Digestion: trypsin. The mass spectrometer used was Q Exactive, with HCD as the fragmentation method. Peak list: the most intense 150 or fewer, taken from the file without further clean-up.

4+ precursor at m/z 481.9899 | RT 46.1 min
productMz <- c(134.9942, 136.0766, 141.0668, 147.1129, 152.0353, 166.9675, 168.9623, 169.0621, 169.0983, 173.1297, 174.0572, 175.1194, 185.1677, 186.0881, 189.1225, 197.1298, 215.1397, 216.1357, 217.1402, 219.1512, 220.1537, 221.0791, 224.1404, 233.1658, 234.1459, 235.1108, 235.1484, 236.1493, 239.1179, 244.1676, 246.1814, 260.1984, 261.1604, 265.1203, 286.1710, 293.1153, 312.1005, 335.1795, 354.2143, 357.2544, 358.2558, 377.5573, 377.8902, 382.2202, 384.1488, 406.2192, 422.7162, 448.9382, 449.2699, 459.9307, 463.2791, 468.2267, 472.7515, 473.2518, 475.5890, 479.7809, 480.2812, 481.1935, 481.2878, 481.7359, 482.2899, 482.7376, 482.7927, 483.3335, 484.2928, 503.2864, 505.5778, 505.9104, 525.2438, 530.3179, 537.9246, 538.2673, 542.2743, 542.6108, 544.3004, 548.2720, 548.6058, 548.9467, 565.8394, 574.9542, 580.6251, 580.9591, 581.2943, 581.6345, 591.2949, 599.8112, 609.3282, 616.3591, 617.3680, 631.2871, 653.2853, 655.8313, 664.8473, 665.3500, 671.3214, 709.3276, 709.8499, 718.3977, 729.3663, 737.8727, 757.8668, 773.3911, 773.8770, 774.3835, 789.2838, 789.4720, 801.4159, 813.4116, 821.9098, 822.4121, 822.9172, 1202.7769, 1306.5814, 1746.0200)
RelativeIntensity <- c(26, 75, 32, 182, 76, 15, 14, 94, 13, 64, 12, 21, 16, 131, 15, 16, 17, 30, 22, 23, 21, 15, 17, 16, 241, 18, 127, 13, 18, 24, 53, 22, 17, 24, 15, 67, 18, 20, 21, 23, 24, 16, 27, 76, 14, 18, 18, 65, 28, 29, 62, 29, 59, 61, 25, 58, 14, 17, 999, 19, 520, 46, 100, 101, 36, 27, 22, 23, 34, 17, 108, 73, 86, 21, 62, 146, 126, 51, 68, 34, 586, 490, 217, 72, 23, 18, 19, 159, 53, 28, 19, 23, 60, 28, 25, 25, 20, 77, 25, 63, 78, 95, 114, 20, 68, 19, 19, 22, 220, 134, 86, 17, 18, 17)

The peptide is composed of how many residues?
17 amino acid residues.

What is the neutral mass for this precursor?
First m/z − 1.00728, then × 4: 1923.930 Da.

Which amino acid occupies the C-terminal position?
Lysine, symbol K.

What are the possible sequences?
GQPPAEEEEGERALREK (very strong, 99%)

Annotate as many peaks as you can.
y(1)	147.1129
y(8)(2+)	479.7809
y(9)(2+)	544.3004
y(10)(3+)	406.2192
y(12)(2+)	737.8727
y(13)(2+)	773.3911
y(14)(2+)	821.9098
y(14)(3+)	548.2720
y(15)(3+)	580.6251
b(2)	186.0881
b(7)	709.3276
y(10)-18(2+)	599.8112
y(12)-17(2+)	729.3663
y(14)-17(2+)	813.4116
b(2)-17	169.0621
PPAEEE internal	653.2853
y(8)(2+)+i	480.2812
y(14)(3+)+i	548.6058
y(15)(3+)+i	580.9591
y(15)(3+)+2i	581.2943
y(14)(2+)+i	822.4121
y(14)(2+)+2i	822.9172

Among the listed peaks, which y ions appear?
y1, y8, y9, y10, y12, y13, y14 and y15.

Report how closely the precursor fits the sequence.
The theoretical m/z is 481.9894, which gives an error of +1.0 ppm.

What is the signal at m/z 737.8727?
Peak at m/z 737.8727, assigned y(12)(2+): the last 12 residues (EEEEGERALREK), charge 2+.